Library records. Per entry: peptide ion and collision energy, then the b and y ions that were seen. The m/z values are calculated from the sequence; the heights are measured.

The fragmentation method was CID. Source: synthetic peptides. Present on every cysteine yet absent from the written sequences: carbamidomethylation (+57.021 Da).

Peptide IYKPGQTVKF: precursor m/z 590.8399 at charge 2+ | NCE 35
[166.086, 1] <y1>
[277.155, 105] <b2>
[280.166, 4] <b5²⁺>
[294.181, 85] <y2>
[340.192, 2] <y6²⁺>
[344.195, 5] <b6²⁺>
[388.719, 11] <y7²⁺>
[393.250, 25] <y3>
[394.719, 12] <b7²⁺>
[405.250, 33] <b3>
[444.253, 84] <b8²⁺>
[452.766, 382] <y8²⁺>
[494.297, 59] <y4>
[502.302, 18] <b4>
[508.300, 171] <b9²⁺>
[534.298, 122] <y9²⁺>
[559.324, 74] <b5>
[622.356, 7] <y5>
[679.377, 29] <y6>
[687.382, 32] <b6>
[776.430, 999] <y7>
[788.430, 31] <b7>
[887.499, 280] <b8>
[904.525, 218] <y8>
[1015.594, 19] <b9>
[1067.588, 24] <y9>

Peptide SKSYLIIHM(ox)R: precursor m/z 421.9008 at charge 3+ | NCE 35
[152.087, 1] <b3²⁺>
[175.119, 11] <y1>
[216.134, 107] <b2>
[230.110, 50] <y3²⁺>
[233.618, 2] <b4²⁺>
[286.652, 83] <y4²⁺>
[290.160, 4] <b5²⁺>
[303.166, 12] <b3>
[322.154, 60] <y2>
[343.194, 46] <y5²⁺>
[346.703, 15] <b6²⁺>
[399.736, 70] <y6²⁺>
[403.245, 28] <b7²⁺>
[459.213, 244] <y3>
[466.230, 15] <b4>
[471.774, 32] <b8²⁺>
[481.268, 84] <y7²⁺>
[524.784, 999] <y8²⁺>
[545.292, 8] <b9²⁺>
[572.297, 191] <y4>
[579.314, 102] <b5>
[588.832, 13] <y9²⁺>
[685.381, 56] <y5>
[692.398, 124] <b6>
[798.465, 13] <y6>
[805.482, 16] <b7>
[942.541, 1] <b8>
[961.529, 1] <y7>
[1048.561, 1] <y8>

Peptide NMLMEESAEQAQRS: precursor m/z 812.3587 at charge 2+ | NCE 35
[246.091, 36] <b2>
[262.151, 91] <y2>
[359.175, 230] <b3>
[390.210, 147] <y3>
[395.196, 16] <y7²⁺>
[438.712, 24] <y8²⁺>
[461.247, 234] <y4>
[490.215, 62] <b4>
[503.233, 34] <y9²⁺>
[589.305, 316] <y5>
[619.258, 130] <b5>
[633.275, 33] <y11²⁺>
[689.817, 338] <y12²⁺>
[718.348, 329] <y6>
[748.300, 269] <b6>
[755.337, 103] <y13²⁺>
[759.837, 999] <b13²⁺>
[789.385, 378] <y7>
[835.332, 134] <b7>
[876.417, 342] <y8>
[906.370, 130] <b8>
[1005.460, 218] <y9>
[1035.412, 200] <b9>
[1134.502, 277] <y10>
[1163.471, 119] <b10>
[1234.508, 110] <b11>
[1265.543, 291] <y11>
[1362.566, 113] <b12>
[1378.627, 58] <y12>

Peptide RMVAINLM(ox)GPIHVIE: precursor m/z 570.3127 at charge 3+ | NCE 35
[194.112, 2] <b3²⁺>
[249.140, 3] <y4²⁺>
[261.145, 30] <y2>
[286.173, 5] <b5²⁺>
[288.149, 2] <b2>
[305.682, 1] <y5²⁺>
[343.194, 10] <b6²⁺>
[354.208, 9] <y6²⁺>
[360.213, 28] <y3>
[382.719, 32] <y7²⁺>
[387.217, 6] <b3>
[399.736, 49] <b7²⁺>
[456.236, 53] <y8²⁺>
[458.254, 17] <b4>
[473.254, 84] <b8²⁺>
[497.272, 62] <y4>
[501.765, 23] <b9²⁺>
[512.778, 82] <y9²⁺>
[550.291, 27] <b10²⁺>
[569.800, 1] <y10²⁺>
[606.833, 15] <b11²⁺>
[610.356, 13] <y5>
[626.342, 18] <y11²⁺>
[661.860, 5] <y12²⁺>
[675.363, 30] <b12²⁺>
[685.381, 51] <b6>
[707.409, 19] <y6>
[711.395, 15] <y13²⁺>
[724.897, 290] <b13²⁺>
[764.430, 59] <y7>
[776.915, 6] <y14²⁺>
[781.439, 999] <b14²⁺>
[798.465, 32] <b7>
[911.466, 82] <y8>
[945.501, 13] <b8>
[1002.522, 5] <b9>
[1024.550, 3] <y9>
[1099.575, 1] <b10>
[1138.593, 3] <y10>
[1212.659, 1] <b11>